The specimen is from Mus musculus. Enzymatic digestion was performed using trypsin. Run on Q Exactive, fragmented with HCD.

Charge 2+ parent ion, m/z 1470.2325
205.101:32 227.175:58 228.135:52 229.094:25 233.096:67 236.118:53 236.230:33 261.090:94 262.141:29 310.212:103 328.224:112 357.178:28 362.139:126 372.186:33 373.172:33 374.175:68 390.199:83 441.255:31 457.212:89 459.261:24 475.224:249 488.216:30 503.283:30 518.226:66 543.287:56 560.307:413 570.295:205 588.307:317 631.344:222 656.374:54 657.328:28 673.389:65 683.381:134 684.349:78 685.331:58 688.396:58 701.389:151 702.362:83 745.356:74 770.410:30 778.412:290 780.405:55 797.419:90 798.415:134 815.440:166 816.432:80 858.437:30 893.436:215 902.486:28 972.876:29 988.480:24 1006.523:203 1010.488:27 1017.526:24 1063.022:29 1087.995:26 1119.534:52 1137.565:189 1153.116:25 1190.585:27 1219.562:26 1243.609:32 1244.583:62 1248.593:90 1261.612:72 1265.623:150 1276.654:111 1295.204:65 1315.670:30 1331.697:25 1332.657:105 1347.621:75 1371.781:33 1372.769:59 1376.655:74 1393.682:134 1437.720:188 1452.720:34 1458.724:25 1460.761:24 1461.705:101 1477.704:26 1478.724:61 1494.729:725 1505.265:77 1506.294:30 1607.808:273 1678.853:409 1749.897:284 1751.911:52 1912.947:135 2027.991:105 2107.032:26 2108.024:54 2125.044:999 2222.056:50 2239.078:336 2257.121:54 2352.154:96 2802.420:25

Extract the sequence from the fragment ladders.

Precursor m/z = 1470.2325, charge = 2+, neutral mass = 2938.450 Da.

Here is the y series, read from the C-terminus and starting from water plus a proton (19.018):
y2 262.141: +243.123 = a gap that could be D + K, or R + S
y3 390.199: +128.058 = Q
y4 503.283: +113.084 = L/I
y5 560.307: +57.024 = G
y6 631.344: +71.037 = A
y7 778.412: +147.068 = F
y8 893.436: +115.024 = D
y9 1006.523: +113.087 = L/I
y10 1137.565: +131.042 = M
y11 1265.623: +128.058 = Q
y12 1393.682: +128.059 = Q
y13 1494.729: +101.047 = T
y14 1607.808: +113.079 = L/I
y15 1678.853: +71.045 = A
y16 1749.897: +71.044 = A
y17 1912.947: +163.050 = Y
y18 2027.991: +115.044 = D
y19 2125.044: +97.053 = P
y20 2239.078: +114.034 = N
y21 2352.154: +113.076 = L/I
MH+ exceeds the last y ion by 587.30, corresponding to an open gap

Beginning at a proton (1.007), read the b ions from the N-terminus:
b2 227.175: +226.168 = possibly L/I + L/I
b3 328.224: +101.049 = T
b4 459.261: +131.037 = M
b5 588.307: +129.046 = E
b6 701.389: +113.082 = L/I
b7 815.440: +114.051 = N
b? 1190.585: +375.145 = an open gap
b? 1261.612: +71.027 = A
b? 1332.657: +71.045 = A

Putting the steps together: <gap 226.168>TMELNPDYAALTQQMLDFAGLQ<gap 243.123>. This is not a full sequence. Any L could be I.

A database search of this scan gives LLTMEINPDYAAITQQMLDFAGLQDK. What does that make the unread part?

226.168 Da is LL, whose residues add up to 226.168.
243.123 Da is DK, whose residues add up to 243.122.
Peptide mass: 2938.446 Da (calculated).

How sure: 0.99
What each peak is: 205.10 internal TM-CO, 227.18 b2, 228.14 internal IN, 233.10 internal TM, 261.09 internal ME, 262.14 y2, 310.21 b3-H2O, 328.22 b3, 357.18 internal EIN, 362.14 internal TME, 372.19 y3-H2O, 373.17 y3-NH3, 374.18 internal MEI, 390.20 y3, 441.26 b4-H2O, 459.26 b4, 475.22 internal LTME, 488.22 internal MEIN, 503.28 y4, 518.23 internal PDYAA, 543.29 y5-NH3, 560.31 y5, 570.30 b5-H2O, 588.31 b5, 631.34 y6, 683.38 b6-H2O, 701.39 b6, 778.41 y7, 797.42 b7-H2O, 798.42 b7-NH3, 815.44 b7, 893.44 y8, 1006.52 y9, 1010.49 b9-NH3, 1063.02 y19 2+, 1137.57 y10, 1190.59 b10, 1243.61 b11-H2O, 1244.58 b11-NH3, 1248.59 y11-NH3, 1261.61 b11, 1265.62 y11, 1332.66 b12, 1376.66 y12-NH3, 1393.68 y12, 1461.71 parent-NH3 2+, 1477.70 y13-NH3, 1494.73 y13, 1607.81 y14, 1678.85 y15, 1749.90 y16, 1912.95 y17, 2027.99 y18, 2107.03 y19-H2O, 2108.02 y19-NH3, 2125.04 y19, 2222.06 y20-NH3, 2239.08 y20, 2352.15 y21